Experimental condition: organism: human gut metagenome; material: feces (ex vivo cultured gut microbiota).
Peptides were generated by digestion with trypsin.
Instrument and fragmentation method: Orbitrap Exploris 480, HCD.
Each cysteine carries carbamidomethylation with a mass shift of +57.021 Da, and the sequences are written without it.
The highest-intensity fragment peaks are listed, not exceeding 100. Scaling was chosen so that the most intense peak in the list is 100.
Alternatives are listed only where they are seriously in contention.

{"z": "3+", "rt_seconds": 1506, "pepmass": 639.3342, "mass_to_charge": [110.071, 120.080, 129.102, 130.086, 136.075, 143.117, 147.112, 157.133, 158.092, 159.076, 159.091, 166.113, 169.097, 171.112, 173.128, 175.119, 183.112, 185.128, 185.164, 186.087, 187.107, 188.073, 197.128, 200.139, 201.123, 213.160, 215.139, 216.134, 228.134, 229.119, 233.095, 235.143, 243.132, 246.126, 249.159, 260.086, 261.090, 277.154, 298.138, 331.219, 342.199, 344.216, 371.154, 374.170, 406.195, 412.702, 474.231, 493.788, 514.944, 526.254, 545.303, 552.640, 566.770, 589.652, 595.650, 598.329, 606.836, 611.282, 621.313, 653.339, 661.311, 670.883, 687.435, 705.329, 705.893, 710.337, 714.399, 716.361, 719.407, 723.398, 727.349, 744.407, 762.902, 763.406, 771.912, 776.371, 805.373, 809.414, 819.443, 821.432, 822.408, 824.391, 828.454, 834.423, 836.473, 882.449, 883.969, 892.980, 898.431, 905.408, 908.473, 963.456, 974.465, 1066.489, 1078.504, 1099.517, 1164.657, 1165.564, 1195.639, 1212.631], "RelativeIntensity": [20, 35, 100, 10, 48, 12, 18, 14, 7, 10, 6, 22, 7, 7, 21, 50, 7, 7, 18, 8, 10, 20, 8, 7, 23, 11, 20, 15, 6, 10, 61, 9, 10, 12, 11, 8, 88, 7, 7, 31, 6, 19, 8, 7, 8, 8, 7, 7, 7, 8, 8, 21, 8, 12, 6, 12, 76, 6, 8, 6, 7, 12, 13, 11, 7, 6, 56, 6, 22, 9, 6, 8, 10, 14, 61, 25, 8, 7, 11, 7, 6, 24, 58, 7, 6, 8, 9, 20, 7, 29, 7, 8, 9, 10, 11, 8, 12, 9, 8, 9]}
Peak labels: 175.12: y1+ +R, 331.22: y2+ +R, 166.11: y2++, 344.22: y5++ +KLD, 493.79: y8++ +ALD, 606.84: y10++ +PE, 670.88: y11++ +K, 714.40: y12++ +S, 771.91: y13++ +D, 514.94: y13+++, 828.45: y14++ +I, 552.64: y14+++, 892.98: y15++ +E, 595.65: y15+++, 261.09: b2+ +ME, 374.17: b3+ +I, 158.09: y1-NH3+, 1195.64: y10-NH3+, 598.33: y10-NH3++, 705.89: y12-NH3++, 762.90: y13-H2O++, 763.41: y13-NH3++, 819.44: y14-H2O++, 883.97: y15-H2O++, 233.10: a2+, 157.13: internal-AL-CO, 185.13: internal-AL, 201.12: internal-ID-CO, 215.14: internal-EI-CO, 216.13: internal-SK, 229.12: internal-ID, 243.13: internal-EI, 298.14: internal-PEA
What it could be:
- MEIDSKPEALDKLDRR [high]
Mods: none
Formula: C80H138N24O28S
Calculated mass: 1914.9833 Da
Mass error: -1.3 ppm
Intensity explained: 48%
Bonds covered: 10 of 15
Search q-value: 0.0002
Residues whose order the peaks leave open: P7-E8, A9-D11, K12-D14